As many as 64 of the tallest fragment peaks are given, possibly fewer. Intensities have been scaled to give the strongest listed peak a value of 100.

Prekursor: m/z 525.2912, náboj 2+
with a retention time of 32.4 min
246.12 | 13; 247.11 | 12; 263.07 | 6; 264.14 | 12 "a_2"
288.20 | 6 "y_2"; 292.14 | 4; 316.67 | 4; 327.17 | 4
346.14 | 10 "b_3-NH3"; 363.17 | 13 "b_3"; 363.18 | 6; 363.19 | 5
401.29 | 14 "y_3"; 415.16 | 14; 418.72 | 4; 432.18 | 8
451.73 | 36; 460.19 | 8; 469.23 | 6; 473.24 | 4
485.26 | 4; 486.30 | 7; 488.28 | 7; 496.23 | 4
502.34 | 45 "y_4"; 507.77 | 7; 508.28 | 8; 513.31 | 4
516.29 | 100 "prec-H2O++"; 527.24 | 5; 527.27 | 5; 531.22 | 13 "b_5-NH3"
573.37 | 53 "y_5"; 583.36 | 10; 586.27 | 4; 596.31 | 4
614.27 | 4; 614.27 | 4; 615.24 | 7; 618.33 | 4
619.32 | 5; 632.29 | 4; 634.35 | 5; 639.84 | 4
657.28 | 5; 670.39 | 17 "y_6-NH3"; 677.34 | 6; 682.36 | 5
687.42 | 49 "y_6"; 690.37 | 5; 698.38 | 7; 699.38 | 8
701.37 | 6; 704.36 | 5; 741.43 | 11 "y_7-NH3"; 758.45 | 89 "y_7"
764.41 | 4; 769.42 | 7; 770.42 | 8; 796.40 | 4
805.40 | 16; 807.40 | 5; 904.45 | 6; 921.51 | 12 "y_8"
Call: QYANATLLR
Est. probability: 0.99
Modified residues: none | Molecular formula: C46H76N14O14 | Error: +1.2 ppm | Intensity explained: 57% | Bonds covered: 7 of 8

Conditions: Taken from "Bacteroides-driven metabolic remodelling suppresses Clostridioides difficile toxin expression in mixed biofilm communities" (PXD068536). The sample comes from Phocaeicola dorei CL02T00C15. Sample details: strain: CL02T00C15; medium: SAB+ broth. Cleavage enzyme: trypsin. The data come from timsTOF Pro.